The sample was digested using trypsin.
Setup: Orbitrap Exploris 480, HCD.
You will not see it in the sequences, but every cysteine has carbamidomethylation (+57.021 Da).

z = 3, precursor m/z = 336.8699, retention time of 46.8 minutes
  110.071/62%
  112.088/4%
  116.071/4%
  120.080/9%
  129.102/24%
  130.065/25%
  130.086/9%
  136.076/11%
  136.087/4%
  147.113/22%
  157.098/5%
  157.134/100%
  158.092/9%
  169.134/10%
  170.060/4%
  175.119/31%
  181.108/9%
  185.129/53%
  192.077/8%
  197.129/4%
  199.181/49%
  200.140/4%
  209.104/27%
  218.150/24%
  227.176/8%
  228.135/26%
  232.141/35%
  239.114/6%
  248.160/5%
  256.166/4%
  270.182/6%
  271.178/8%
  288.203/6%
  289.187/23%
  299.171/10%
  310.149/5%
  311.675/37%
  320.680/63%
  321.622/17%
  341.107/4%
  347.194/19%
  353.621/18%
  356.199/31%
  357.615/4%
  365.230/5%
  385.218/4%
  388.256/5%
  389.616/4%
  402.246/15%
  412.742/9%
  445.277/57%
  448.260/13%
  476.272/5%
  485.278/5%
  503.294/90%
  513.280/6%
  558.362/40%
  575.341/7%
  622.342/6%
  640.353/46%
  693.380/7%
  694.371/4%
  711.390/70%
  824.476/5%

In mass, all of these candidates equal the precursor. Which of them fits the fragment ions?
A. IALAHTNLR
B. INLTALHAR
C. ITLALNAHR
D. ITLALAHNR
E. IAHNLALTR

The answer is A.

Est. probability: 0.99
Fragment ions:
imm(H) 110.071
imm(R-NH3) 112.088
a2 157.134
y1-NH3 158.092
y1 175.119
internal-AH-CO 181.108
b2 185.129
internal-NL-CO 200.140
internal-AH 209.104
internal-NL 228.135
internal-HT 239.114
internal-ALA 256.166
y2-NH3 271.178
y2 288.203
internal-AHT 310.149
y5-H2O^2+ 311.675
y5^2+ 320.680
y6-H2O^2+ 347.194
y6^2+ 356.199
y3-NH3 385.218
y3 402.246
y7^2+ 412.742
y8^2+ 448.260
y4 503.294
y5-H2O 622.342
y5 640.353
y6-H2O 693.380
y6 711.390
y7 824.476